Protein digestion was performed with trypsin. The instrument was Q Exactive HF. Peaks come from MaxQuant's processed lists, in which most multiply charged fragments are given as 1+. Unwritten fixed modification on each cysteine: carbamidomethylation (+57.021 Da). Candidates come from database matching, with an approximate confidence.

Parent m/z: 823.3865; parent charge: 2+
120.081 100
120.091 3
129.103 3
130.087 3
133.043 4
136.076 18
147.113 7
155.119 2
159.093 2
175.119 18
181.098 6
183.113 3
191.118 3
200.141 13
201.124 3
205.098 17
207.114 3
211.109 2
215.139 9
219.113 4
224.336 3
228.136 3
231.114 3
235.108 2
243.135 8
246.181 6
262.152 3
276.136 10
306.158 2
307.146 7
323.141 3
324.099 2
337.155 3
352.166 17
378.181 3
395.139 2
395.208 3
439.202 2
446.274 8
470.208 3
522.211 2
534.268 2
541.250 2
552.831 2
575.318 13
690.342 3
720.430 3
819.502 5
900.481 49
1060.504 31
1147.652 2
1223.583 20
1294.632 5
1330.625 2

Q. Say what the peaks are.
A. 175.119: y1 +R; 262.152: y2 +S; 446.274: y4 +AL; 575.318: y5 +E; 690.342: y6 +D; 900.481: y8 +PL; 1060.504: y9 +C; 1223.583: y10 +Y; 205.098: b2 +FG; 352.166: b3 +F; 183.113: int(LS-H2O); 191.118: int(FA-CO); 201.124: int(LS); 207.114: int(AY-CO); 219.113: int(FA); 235.108: int(AY); 276.136: int(GFA); 395.139: int(AYC); 439.202: int(GFAY); 120.081: Imm-F; 133.043: Imm-C(cam); 136.076: Imm-Y

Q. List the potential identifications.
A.
#1 FGFAYCPLDEALSR, 0.99

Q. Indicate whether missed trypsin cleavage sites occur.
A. None present.

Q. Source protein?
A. Imidazoleglycerol-phosphate dehydratase (SMACR_03994, A0A8S8ZKN6), residues 123 to 136.